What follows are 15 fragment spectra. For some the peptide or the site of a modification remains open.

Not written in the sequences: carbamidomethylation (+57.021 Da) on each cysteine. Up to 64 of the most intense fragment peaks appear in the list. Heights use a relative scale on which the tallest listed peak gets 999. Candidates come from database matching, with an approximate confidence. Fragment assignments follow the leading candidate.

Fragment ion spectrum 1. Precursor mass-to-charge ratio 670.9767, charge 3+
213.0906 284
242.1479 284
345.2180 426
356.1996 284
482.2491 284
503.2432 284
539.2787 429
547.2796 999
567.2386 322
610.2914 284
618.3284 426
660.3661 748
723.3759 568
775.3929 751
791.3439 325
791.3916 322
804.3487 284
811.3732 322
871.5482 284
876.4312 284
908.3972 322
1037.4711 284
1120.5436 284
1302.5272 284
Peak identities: y3 +AVR 345.22 | y5 +SD 547.28 | y6 +L 660.37 | y7 +D 775.39 | y8 +T 876.43 | y9 2+ +E 503.24 | b3 +AGL 242.15 | b9-H3PO4 723.38
Proposed peptide: AGLINS[+79.9663]GGAAGGETDLSDAVR
Posterior probability: 85%
Not ruled out: n/a

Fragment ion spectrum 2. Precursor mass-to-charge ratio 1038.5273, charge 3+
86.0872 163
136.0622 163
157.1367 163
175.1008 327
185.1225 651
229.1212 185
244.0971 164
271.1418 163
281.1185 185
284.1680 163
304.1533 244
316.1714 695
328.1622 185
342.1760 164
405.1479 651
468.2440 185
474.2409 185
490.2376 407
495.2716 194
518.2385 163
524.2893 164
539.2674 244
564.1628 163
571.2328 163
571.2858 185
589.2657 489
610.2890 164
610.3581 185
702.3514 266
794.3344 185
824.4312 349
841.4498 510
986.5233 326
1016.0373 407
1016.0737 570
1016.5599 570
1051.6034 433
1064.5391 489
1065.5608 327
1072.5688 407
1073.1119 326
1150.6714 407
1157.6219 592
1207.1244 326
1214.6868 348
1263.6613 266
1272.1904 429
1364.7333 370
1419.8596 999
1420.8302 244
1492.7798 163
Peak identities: y7 841.45 | y9 +PL 1051.60 | y10 +V 1150.67 | y12 +IR 1419.86 | y19 2+ 1064.54 | b3 +AIM 316.17 | b5 +AS 474.24 | b6 +D 589.27 | b7 +L 702.35 | b10 +GLN 986.52 | y7-NH3 824.43 | y20-H3PO4 2+ 1072.57 | y22-H3PO4 2+ 1157.62 | b11-H2O 1065.56 | a2 157.14 | internal-MASD 405.15
Proposed peptide: AIMASDLGLNPNSAGS[+79.9663]DIRVPLPPLTEER
Posterior probability: 50%
Not ruled out: AIMASDLGLNPNS[+79.9663]AGSDIRVPLPPLTEER - 40%
These differ only in where the modification sits.

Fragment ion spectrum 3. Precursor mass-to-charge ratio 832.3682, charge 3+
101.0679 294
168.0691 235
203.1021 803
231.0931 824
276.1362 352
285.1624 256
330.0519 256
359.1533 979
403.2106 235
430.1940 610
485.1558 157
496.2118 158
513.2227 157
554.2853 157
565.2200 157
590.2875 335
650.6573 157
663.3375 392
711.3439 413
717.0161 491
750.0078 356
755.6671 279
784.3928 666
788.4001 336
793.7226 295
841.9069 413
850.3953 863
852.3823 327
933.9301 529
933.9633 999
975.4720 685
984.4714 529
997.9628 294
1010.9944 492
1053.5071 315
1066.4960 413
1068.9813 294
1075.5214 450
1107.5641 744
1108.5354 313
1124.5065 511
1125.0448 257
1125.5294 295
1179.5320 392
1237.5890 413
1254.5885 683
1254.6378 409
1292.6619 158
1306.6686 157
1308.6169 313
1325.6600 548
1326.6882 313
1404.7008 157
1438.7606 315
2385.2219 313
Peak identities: y5 590.29 | y7 +PY 850.40 | y9 +TR 1107.56 | y9 2+ 554.29 | y10 +F 1254.59 | y11 +A 1325.66 | y11 2+ 663.34 | y12 +L 1438.76 | y13 2+ +E 784.39 | y14 2+ +D 841.91 | y18 2+ 1068.98 | b2 +TE 231.09 | b3 +Q 359.15 | b4 +A 430.19 | y10-NH3 1237.59 | y11-NH3 1308.62 | y12-NH3 2+ 711.34 | y16-H3PO4 2+ 933.96 | y17-H3PO4 2+ 984.47 | y19-NH3 2+ 1124.51 | b5-H2O 513.22 | a2 203.10
Proposed peptide: TEQATT[+79.9663]TDELAFTRPYGEQEK
Posterior probability: 70%
Not ruled out: TEQATTT[+79.9663]DELAFTRPYGEQEK - 25%
These differ only in where the modification sits.

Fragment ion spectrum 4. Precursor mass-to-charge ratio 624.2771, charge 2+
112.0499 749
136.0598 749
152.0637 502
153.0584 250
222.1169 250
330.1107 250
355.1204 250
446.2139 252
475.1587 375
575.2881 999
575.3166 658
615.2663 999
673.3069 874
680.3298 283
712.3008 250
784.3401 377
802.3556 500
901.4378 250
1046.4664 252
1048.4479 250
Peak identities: y5 673.31 | y6 +E 802.36 | y8 +M[+15.9949]V 1048.45 | b4 446.21 | y6-H2O 784.34 | b3-NH3 330.11 | p-H3PO4 2+ 575.29 | p-H2O 2+ 615.27
Proposed peptide: QAM[+15.9949]VEVVY[+79.9663]GR
Posterior probability: 90%
Not ruled out: n/a

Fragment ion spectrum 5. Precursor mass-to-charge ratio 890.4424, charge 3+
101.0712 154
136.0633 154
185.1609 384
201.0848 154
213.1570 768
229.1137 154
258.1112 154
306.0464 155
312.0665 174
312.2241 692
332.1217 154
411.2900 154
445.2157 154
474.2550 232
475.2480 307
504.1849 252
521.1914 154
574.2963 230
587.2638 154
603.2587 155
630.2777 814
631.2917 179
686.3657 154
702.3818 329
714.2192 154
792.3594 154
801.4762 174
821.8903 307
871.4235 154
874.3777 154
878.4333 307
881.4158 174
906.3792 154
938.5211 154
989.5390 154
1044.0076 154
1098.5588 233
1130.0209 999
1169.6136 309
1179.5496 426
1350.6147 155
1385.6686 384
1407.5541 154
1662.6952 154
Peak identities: y5 475.25 | y7 +QV 702.38 | y9 +HV 938.52 | y10 +C 1098.56 | y13 +SEA 1385.67 | y16 2+ +GAE 821.89 | y17 2+ +L 878.43 | y20 2+ +MAE 1044.01 | y22 2+ +GD 1130.02 | y23 2+ +V 1179.55 | b2 +VL 213.16 | b3 +V 312.22 | b4 +V 411.29 | internal-GAE 258.11 | internal-MAEL 445.22 | imm(Q) 101.07
Proposed peptide: VLVVGDMAELGAESEACHVQVGEAAK
Posterior probability: 90%
Not ruled out: n/a

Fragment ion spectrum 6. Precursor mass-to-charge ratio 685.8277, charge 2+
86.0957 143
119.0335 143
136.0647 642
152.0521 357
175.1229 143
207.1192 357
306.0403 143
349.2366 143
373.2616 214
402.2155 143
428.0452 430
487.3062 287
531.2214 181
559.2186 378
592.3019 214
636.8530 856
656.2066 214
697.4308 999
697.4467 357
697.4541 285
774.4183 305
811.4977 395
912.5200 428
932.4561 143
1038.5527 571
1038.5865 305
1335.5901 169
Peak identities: y3 +VVR 373.26 | y4 +N 487.31 | y6 +PI 697.43 | y8 +TN 912.52 | y10-H3PO4 1038.55 | b6-H2O 656.21 | imm(L/I) 86.10
Proposed peptide: AYGS[+79.9663]TNPINVVR
Posterior probability: 90%
Not ruled out: n/a

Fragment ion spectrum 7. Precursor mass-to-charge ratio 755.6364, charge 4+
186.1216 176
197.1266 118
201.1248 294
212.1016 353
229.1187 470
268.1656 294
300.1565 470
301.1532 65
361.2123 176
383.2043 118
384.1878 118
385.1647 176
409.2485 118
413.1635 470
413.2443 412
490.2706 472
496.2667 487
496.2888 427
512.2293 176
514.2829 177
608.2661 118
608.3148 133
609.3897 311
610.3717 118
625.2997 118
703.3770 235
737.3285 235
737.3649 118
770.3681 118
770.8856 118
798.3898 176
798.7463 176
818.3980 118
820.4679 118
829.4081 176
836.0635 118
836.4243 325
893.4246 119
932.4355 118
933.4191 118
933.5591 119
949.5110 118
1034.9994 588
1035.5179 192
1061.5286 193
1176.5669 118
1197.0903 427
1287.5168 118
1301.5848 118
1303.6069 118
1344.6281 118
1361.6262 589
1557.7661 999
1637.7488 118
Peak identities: y3 +VSR 361.21 | y4 +E 490.27 | y6 +NV 703.38 | y7 +D 818.40 | y8 +N 932.44 | y12 1361.63 | y14 +PV 1557.77 | y16 2+ +EV 893.42 | y19 2+ +PAD 1035.00 | y22 2+ +PNL 1197.09 | y22 3+ 798.39 | b2 +DI 229.12 | b3 +A 300.16 | b4 +L 413.24 | b5 +T 514.28 | y12-NH3 1344.63 | y14-H2O 2+ 770.37 | b5-H2O 496.27 | b8-H2O 820.47 | a2 201.12 | internal-PN 212.10 | internal-GKD 301.15
Proposed peptide: DIALTIPNLPADEVPVGKDENDNVEVSR
Posterior probability: 99%
Not ruled out: n/a

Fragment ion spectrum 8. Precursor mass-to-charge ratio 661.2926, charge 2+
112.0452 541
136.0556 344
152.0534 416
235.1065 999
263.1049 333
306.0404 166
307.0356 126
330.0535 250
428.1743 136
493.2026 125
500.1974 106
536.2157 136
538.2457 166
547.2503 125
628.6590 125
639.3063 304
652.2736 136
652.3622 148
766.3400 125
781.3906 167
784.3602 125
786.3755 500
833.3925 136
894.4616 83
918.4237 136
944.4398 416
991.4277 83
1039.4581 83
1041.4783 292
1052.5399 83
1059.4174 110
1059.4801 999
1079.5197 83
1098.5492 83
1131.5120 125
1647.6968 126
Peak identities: y4 538.25 | y5 +T 639.31 | y6 +F 786.38 | y8 +GT 944.44 | y9 +D 1059.48 | b2 +DF 263.10 | y9-H2O 1041.48 | a2 235.11 | p-H2O 2+ 652.27
Proposed peptide: DFDGTFTFDEK
Posterior probability: 99%
Not ruled out: n/a

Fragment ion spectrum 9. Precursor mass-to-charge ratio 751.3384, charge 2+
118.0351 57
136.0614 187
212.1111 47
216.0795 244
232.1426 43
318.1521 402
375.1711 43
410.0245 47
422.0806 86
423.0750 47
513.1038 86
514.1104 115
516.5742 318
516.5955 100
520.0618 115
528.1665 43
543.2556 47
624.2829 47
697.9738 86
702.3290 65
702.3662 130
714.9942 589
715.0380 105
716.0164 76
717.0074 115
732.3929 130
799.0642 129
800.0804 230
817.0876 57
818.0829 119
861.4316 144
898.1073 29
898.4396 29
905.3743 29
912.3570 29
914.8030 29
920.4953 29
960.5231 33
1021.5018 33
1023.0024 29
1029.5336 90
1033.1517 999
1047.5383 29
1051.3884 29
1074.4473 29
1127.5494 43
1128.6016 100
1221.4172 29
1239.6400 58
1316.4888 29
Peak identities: y2 +GR 232.14 | y7 732.39 | y8 +E 861.43 | y9 +V 960.52 | b3 +M[+15.9949]QV 375.17 | y10-H3PO4 1029.53 | y11-H3PO4 1128.60 | b5-H3PO4 543.26
Proposed peptide: M[+15.9949]QVS[+79.9663]VETTQGLGR
Posterior probability: 90%
Not ruled out: n/a

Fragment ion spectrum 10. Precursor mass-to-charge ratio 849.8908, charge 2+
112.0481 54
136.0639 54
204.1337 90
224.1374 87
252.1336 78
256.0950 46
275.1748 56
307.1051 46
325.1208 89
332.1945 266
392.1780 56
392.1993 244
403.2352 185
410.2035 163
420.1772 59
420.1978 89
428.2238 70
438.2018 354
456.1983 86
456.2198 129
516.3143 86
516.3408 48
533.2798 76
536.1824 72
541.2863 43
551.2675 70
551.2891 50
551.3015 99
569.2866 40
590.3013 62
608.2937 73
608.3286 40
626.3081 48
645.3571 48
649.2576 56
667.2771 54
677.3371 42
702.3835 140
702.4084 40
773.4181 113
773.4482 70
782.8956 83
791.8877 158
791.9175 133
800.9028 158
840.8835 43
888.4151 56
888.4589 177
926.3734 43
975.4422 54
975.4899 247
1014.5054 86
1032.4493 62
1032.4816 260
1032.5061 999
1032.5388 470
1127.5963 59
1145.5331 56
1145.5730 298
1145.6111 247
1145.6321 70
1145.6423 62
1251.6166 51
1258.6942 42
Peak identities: y2 +GK 204.13 | y3 +A 275.17 | y4 +G 332.19 | y5 +A 403.24 | y6 +L 516.31 | y7 +E 645.36 | y8 +G 702.38 | y9 +A 773.42 | y10 +D 888.46 | y11 +S 975.49 | y12 +G 1032.51 | y13 +L 1145.57 | y14 +L 1258.69 | b6 667.28 | b9 +GSD 926.37 | y12-H2O 1014.51 | y13-H2O 1127.60 | b3-H3PO4 256.10 | b5-H3PO4 456.22 | b5-H2O 536.18 | b6-H3PO4 569.29 | b6-H2O 649.26 | b7-H3PO4 626.31 | p-H3PO4 2+ 800.90 | p-H2O 2+ 840.88
Proposed peptide: EGS[+79.9663]SLLGSDAGELAGAGK
Posterior probability: 60%
Not ruled out: EGSS[+79.9663]LLGSDAGELAGAGK - 40%
These differ only in where the modification sits.

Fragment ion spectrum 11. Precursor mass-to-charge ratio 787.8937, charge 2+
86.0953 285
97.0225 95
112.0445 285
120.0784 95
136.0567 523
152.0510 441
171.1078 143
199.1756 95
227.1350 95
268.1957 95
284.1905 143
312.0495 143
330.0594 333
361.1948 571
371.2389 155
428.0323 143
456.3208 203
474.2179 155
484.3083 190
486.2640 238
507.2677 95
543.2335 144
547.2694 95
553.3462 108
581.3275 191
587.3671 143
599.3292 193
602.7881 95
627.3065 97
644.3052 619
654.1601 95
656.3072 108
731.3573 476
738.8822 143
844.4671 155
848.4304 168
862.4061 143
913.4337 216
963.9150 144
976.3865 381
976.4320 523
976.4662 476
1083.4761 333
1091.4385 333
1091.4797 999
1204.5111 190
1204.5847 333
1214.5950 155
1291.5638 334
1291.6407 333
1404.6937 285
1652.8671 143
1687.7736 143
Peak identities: y2 +WR 361.19 | y4 +AD 547.27 | y5 +P 644.31 | y6 +S 731.36 | y9 +GGM 976.43 | y10 +D 1091.44 | y11 +L 1204.51 | y12 +S 1291.56 | b3 +IGL 284.19 | b5 +SL 484.31 | b6 +D 599.33 | b13 1214.60 | b6-H2O 581.33 | b10-H2O 913.43 | imm(L/I) 86.10
Proposed peptide: IGLSLDGGMSPADWR
Posterior probability: 99%
Not ruled out: n/a

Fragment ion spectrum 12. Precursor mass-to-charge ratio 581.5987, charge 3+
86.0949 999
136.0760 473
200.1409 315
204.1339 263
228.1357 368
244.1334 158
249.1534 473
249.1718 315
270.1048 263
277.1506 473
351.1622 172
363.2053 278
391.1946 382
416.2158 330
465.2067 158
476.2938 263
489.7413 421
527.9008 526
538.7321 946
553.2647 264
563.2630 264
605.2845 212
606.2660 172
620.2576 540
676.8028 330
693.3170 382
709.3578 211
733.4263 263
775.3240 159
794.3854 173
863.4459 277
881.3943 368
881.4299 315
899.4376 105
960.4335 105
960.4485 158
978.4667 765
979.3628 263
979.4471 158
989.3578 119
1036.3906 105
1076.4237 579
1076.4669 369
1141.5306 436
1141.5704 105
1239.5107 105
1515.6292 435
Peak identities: y2 +GK 204.13 | y4 +PD 416.22 | y5 +H 553.26 | y10 1076.42 | y10 2+ 538.73 | y11 +Y 1239.51 | y11 2+ 620.26 | y12 2+ +L 676.80 | y13 +Y 1515.63 | b3 +GGI 228.14 | b4 +Y 391.19 | y8-H3PO4 794.39 | y9-H3PO4 881.39 | y10-H3PO4 978.47 | y10-H3PO4 2+ 489.74 | y11-H3PO4 1141.53 | a3 200.14 | a4 363.21 | imm(L/I) 86.09 | imm(Y) 136.08
Proposed peptide: GGIYLYPSTAS[+79.9663]HPDGK
Posterior probability: 50%
Not ruled out: GGIYLYPST[+79.9663]ASHPDGK - 40%; GGIYLYPS[+79.9663]TASHPDGK - 10%
These differ only in where the modification sits.

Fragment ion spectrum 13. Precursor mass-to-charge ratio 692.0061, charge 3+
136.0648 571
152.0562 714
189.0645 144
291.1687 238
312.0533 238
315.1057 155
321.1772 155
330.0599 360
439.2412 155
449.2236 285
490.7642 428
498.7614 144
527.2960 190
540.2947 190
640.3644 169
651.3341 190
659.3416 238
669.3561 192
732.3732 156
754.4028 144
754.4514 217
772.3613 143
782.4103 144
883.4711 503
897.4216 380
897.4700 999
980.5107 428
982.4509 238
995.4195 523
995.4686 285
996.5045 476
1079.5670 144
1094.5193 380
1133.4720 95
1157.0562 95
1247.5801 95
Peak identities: y3 +SGK 291.17 | y5 +VH 527.30 | y8 +ENI 883.47 | y9 +P 980.51 | y9 2+ 490.76 | y10 +V 1079.57 | y10 2+ 540.29 | b9 995.42 | y14-H3PO4 2+ 732.37 | y14-H2O 2+ 772.36 | b8-H3PO4 782.41 | b9-H3PO4 2+ 449.22 | b10-H3PO4 996.50 | b10-H3PO4 2+ 498.76 | p-H3PO4 3+ 659.34
Proposed peptide: RGIEGS[+79.9663]SLDVPENIVHSGK
Posterior probability: 50%
Not ruled out: RGIEGSS[+79.9663]LDVPENIVHSGK - 35%
These differ only in where the modification sits.

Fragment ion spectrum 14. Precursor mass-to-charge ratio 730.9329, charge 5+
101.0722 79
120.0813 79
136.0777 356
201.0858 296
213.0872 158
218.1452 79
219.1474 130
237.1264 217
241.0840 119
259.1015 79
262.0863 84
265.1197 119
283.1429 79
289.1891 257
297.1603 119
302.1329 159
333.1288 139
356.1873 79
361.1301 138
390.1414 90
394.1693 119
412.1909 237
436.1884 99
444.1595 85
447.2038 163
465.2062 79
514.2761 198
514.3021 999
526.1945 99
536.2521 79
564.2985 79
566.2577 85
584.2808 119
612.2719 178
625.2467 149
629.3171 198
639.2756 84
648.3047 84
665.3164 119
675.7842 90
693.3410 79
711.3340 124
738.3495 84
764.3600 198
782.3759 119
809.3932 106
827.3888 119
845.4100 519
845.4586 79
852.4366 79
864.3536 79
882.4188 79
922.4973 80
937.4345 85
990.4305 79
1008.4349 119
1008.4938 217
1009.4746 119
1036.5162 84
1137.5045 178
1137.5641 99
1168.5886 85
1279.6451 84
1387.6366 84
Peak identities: y3 +AAK 289.19 | y5 +PQ 514.30 | y6 +D 629.32 | y8 +DT 845.41 | y10 +EY 1137.50 | b2 +AE 201.09 | b3 +T 302.13 | b4 +Y 465.21 | b5 +F 612.27 | b6 +V 711.33 | b7 +A 782.38 | y8-H2O 827.39 | y12-H2O 2+ 675.78 | b6-H2O 693.34 | b7-H2O 764.36 | b18-NH3 2+ 937.43 | internal-DP 213.09 | internal-TY-CO 237.13 | internal-TC 262.09 | internal-TY 265.12 | internal-TYF 412.19 | internal-SGYQ 436.19 | imm(Q) 101.07 | imm(F) 120.08 | imm(Y) 136.08
Proposed peptide: AETYFVALDDTGHVINSGYQTCAEYDTDPQAAK
Posterior probability: 90%
Not ruled out: n/a

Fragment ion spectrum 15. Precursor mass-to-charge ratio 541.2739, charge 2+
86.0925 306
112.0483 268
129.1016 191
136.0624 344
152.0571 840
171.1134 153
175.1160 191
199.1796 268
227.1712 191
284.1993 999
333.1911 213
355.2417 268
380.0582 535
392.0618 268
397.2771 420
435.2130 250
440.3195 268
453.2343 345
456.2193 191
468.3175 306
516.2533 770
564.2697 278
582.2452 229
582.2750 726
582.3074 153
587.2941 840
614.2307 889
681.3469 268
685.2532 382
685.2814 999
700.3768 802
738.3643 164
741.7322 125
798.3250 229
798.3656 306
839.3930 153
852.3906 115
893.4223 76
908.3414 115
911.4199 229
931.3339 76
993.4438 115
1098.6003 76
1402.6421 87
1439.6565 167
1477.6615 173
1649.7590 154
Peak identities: y1 +R 175.12 | y3 +GT 333.19 | y6 +GGS[+79.9663] 614.23 | y7 +A 685.25 | y8 +L 798.37 | y9 +I 911.42 | y9 2+ 456.22 | b2 +GI 171.11 | b3 +I 284.20 | b4 +L 397.28 | b5 +A 468.32 | y6-H3PO4 516.25 | y7-H3PO4 587.29 | y8-H3PO4 700.38 | y9-H2O 893.42 | a5 440.32
Proposed peptide: GIILAGGS[+79.9663]GTR
Posterior probability: 90%
Not ruled out: GIILAGGSGT[+79.9663]R - 5%
These differ only in where the modification sits.

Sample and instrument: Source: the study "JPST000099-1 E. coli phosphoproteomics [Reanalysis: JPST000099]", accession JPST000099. organism=Escherichia coli. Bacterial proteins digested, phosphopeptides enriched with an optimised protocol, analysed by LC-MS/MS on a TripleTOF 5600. The peptides come from proteins digested with trypsin. The spectra were recorded on TripleTOF 5600.